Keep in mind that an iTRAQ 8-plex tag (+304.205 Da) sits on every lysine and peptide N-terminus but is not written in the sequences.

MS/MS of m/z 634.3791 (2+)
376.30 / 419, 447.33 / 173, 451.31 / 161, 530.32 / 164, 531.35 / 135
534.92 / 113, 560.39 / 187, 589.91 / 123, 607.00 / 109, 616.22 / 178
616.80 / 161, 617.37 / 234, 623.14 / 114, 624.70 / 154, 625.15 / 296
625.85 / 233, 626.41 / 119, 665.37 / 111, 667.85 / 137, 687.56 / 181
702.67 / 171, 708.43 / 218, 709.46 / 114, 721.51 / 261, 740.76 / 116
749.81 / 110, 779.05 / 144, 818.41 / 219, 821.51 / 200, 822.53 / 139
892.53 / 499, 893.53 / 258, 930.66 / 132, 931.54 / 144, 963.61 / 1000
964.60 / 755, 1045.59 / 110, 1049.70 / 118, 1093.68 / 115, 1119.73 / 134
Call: AALSGLLYR
Chance of being right: 99%
Modified residues: only the fixed ones; Theoretical neutral mass: 1266.7603 Da; Precursor mass error: -13.1 ppm; Protein match: Trifunctional enzyme subunit beta, mitochondrial (Hadhb, Q60587); Organism: Rattus norvegicus; Observed mass: 1266.744 Da; Residues whose order the peaks leave open: S4-L6
Assignments:
451.31 → y3
708.43 → y6
821.51 → y7
892.53 → y8
376.30 → b1
447.33 → b2
560.39 → b3
930.66 → b7
1093.68 → b8
709.46 → y6 isotope
893.53 → y8 isotope

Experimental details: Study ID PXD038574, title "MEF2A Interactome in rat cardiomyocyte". Species sampled: Rattus norvegicus. Conditions of this sample: strain: Sprague Dawley; material: primary neonatal cardiomyocytes; treatment: anti-Flag immunoprecipitation; medium: DMEM/F12 with 10% fetal bovine serum; mixed conditions: 3 Flag-MEF2A transfected and 3 non-transfected control IPs. Enzyme: trypsin. Acquired on Orbitrap Fusion with CID. Fragment m/z values are accurate only to about 0.5.